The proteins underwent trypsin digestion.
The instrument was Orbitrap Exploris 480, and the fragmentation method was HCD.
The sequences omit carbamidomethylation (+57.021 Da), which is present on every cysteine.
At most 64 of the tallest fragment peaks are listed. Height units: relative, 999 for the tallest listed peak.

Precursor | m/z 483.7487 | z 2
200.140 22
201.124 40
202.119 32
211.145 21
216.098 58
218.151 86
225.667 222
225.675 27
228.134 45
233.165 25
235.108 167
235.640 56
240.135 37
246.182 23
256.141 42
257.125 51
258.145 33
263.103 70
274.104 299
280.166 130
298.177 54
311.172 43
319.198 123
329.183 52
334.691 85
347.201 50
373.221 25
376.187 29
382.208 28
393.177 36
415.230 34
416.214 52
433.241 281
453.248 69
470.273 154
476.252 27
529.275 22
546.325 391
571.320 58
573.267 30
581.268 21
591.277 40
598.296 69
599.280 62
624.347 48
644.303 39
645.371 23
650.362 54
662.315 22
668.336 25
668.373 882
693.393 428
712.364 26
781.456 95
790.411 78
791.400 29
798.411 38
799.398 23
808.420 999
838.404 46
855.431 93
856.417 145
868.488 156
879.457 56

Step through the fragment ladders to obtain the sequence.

A precursor at m/z 483.7487 with charge 2+ means a neutral mass of 965.483 Da.

Beginning at water plus a proton (19.018), read the y ions from the C-terminus:
y2 218.151: +199.133 = tentatively A + K, order unknown
y3 319.198: +101.047 = T
y4 433.241: +114.043 = N
y5 546.325: +113.084 = L/I
y6 693.393: +147.068 = F
y7 808.420: +115.027 = D
y8 879.457: +71.037 = A
MH+ - last y ion: 87.03 = S

Sequence with mass gaps: SADFLNT[199.133 Da]. Leu and Ile weigh the same, so both are written L.

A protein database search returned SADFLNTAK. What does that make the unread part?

The gap of 199.133 is AK, calculated 199.132.
Its calculated mass is 965.482 Da, and the precursor gives 965.483.

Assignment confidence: high, 99%
Fragment assignments: y7 808.42, y6 693.39, y5 546.33, b3 274.10, y4 433.24, internal DF-CO 235.11, y3 319.20, y2 218.15, y7-H2O 790.41, internal DF 263.10, internal NT 216.10, y8 879.46, internal LNT 329.18, y4-NH3 416.21, y6^2 347.20, internal LN 228.13, internal LNT-H2O 311.17, y2-NH3 201.12, y4-H2O 415.23, y7-NH3 791.40, internal DFL 376.19, internal FLNT 476.25, y2-H2O 200.14